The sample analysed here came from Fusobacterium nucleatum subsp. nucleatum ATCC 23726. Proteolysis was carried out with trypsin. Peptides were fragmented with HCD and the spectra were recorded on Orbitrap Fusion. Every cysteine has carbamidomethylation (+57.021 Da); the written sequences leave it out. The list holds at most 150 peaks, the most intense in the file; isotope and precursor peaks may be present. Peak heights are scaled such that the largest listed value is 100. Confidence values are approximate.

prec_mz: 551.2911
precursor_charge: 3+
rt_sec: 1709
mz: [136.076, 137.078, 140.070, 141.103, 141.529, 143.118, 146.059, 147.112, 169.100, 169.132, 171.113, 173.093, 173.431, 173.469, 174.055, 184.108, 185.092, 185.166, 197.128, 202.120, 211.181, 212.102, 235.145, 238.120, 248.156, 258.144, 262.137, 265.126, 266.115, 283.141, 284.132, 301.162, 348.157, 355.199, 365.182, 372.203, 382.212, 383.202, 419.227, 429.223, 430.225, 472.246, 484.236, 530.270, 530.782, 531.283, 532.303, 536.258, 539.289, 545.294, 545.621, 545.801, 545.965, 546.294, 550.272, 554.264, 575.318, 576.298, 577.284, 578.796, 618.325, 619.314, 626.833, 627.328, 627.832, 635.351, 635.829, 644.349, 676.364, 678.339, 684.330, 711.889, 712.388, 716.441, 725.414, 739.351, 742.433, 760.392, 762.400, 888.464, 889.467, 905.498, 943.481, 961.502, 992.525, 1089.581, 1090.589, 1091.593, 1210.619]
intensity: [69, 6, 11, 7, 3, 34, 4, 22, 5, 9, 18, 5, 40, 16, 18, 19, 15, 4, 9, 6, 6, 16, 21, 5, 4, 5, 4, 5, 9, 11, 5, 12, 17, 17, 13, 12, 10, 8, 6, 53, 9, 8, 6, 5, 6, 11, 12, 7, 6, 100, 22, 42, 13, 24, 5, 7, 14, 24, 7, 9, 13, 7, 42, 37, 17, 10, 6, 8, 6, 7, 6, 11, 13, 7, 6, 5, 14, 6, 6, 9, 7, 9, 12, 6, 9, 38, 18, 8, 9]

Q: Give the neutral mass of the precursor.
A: First m/z − 1.00728, then × 3: 1650.851 Da.

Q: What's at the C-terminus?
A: The residue is lysine (K).

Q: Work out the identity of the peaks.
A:
147.112: y1 +K
365.182: y2 +W[Dioxidation]
575.318: y4 +PL
992.525: y7 +NRF
1089.581: y8 +P
545.294: y8 2+
626.833: y9 2+ +Y
676.364: y10 2+ +V
711.889: y11 2+ +A
762.400: y12 2+ +T
644.349: b11 2+
348.157: y2-NH3
618.325: y9-NH3 2+
212.102: b2-H2O
283.141: b3-H2O
382.212: b4-H2O
530.270: b9-H2O 2+
578.796: b10-H2O 2+
635.351: b11-H2O 2+
635.829: b11-NH3 2+
202.120: a2
545.621: precursor-NH3 3+
143.118: AV-CO internal
171.113: AV internal
173.093: TA internal
136.076: Y immonium
137.078: Y immonium isotope
545.801: y8 2+ isotope
712.388: y11 2+ isotope
1090.589: y8 isotope
1091.593: y8 2nd isotope

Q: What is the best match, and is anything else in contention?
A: QTAVYPNRFPLW[Dioxidation]K (90%)

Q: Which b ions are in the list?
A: b11.

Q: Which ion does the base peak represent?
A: The ion observed at m/z 545.294 is y8 2+. It represents the last 8 residues (PNRFPLWK), charge 2+.

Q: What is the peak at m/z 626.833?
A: What appears at m/z 626.833 is y9 2+, namely the last 9 residues (YPNRFPLWK), charge 2+.

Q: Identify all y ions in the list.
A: y1, y2, y4, y7, y8, y9, y10, y11 and y12.